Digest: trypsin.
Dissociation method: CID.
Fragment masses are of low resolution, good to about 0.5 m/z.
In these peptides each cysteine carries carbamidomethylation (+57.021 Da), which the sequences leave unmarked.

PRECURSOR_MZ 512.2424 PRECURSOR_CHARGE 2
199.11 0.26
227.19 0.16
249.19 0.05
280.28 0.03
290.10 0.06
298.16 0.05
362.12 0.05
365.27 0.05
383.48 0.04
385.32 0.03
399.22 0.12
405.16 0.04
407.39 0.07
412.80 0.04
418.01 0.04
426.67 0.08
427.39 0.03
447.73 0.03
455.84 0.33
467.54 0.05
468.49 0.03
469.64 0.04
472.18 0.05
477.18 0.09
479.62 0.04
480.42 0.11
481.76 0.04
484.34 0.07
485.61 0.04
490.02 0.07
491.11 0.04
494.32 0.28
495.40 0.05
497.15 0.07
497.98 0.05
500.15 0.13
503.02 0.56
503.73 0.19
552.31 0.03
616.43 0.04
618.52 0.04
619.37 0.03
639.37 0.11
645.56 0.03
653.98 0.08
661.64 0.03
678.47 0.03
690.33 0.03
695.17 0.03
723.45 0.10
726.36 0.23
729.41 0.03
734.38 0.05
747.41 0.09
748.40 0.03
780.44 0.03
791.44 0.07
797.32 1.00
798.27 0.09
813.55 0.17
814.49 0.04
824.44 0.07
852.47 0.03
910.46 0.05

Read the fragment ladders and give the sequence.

The precursor has m/z 512.2424 and charge 2+, which gives a neutral mass of 1022.470 Da.

y ladder, starting at 19.018 for water plus a proton, read from the C-terminus:
y2 290.10: +271.08 = a gap that could be D + R
y3 405.16: +115.06 = D
y4 552.31: +147.15 = a mass that would fit F, or M(+15.99)
y5 639.37: +87.06 = S
y6 726.36: +86.99 = S
y7 797.32: +70.96 = A
y8 910.46: +113.14 = L/I
Gap between the last y ion and the whole peptide (MH+): 113.02 = L/I

b series | from N-terminus | start H+ (1.007):
b2 227.19: +226.18 = a gap that could be E + P, or L/I + L/I
b3 298.16: +70.97 = A
b4 385.32: +87.16 = S
b5 472.18: +86.86 = S
b7 734.38: +262.20 = a gap that could be D + F, or D + M(+15.99), or M + M, or V + Y
Gap between the last b ion and the whole peptide (MH+, less water): 271.09 = a gap that could be D + R

So far the sequence reads LLASS{147.15}D{271.08}, with masses in place of the unread parts. L is written for L/I.

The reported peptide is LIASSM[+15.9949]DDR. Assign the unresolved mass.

147.15: M[+15.9949], 147.035 by calculation
271.08: DR, 271.128 by calculation
Whole peptide: calculated 1022.470 Da, measured 1022.470.

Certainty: 99%
Labelled peaks:
ion	m/z
a_2	199.11
b_2	227.19
b_3-H2O	280.28
y_2	290.10
b_3	298.16
b_4	385.32
y_7++	399.22
y_3	405.16
y_8++	455.84
b_5	472.18
parent-H2O++	503.02
y_4	552.31
y_5	639.37
y_6	726.36
b_7	734.38
y_7	797.32
y_7 M+1	798.27
y_8	910.46